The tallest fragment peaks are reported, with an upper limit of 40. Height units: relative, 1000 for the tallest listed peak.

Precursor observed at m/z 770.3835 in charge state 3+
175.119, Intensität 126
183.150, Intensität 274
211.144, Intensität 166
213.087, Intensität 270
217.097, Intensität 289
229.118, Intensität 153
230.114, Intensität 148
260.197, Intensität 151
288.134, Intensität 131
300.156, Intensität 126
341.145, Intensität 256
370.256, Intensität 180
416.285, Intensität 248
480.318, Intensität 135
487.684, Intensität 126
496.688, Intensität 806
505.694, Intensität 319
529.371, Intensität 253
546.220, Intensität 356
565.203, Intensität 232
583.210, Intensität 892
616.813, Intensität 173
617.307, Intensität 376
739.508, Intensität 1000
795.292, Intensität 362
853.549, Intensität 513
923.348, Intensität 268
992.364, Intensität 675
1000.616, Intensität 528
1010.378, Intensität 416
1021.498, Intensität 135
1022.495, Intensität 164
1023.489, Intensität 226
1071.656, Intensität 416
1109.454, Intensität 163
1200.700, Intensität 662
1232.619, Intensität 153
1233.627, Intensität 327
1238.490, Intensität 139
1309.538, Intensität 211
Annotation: y2 = 260.197, y4 = 416.285, y5 = 529.371, y7 = 739.508, y7²⁺ = 370.256, y8 = 853.549, y9 = 1000.616, y10 = 1071.656, y11 = 1200.700, b6 = 583.210, b8 = 795.292, b9 = 923.348, b10 = 1010.378, b10²⁺ = 505.694, b11 = 1109.454, b12 = 1238.490, b13 = 1309.538, b6-H2O = 565.203, b10-H2O = 992.364, b10-H2O²⁺ = 496.688, b11-H2O²⁺ = 546.220, int(PI-CO) = 183.150, int(PI) = 211.144, int(PD) = 213.087, int(VE) = 229.118, int(VEA) = 300.156, int(PDQ) = 341.145, int(PILGV) = 480.318
Proposed sequence: HEGDGSPDQSVEAFNPILGVIK
ID confidence: 99%
Monoisotopic mass: 2308.1335 Da
Intensity explained: 81%
Backbone bonds with an ion: 12 of 21
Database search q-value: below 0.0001
From protein: 3-keto-5-aminohexanoate cleavage protein (Pden_3578, A1B802)
Protein's organism: Paracoccus denitrificans
Measured neutral mass: 2308.129 Da
Stretches of unproven order: H1-S6, P7-D8, P16-I17, G19-V20, I21-K22

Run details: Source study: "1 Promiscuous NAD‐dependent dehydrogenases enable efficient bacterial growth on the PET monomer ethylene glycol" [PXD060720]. The sample material stems from Paracoccus denitrificans SD1. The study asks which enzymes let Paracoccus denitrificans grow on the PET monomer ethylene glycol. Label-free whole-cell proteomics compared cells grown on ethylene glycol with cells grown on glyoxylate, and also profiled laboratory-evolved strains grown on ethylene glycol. Experimental condition: material: cells. The digestion used trypsin. Spectra from Orbitrap Exploris 480, fragmentation method HCD.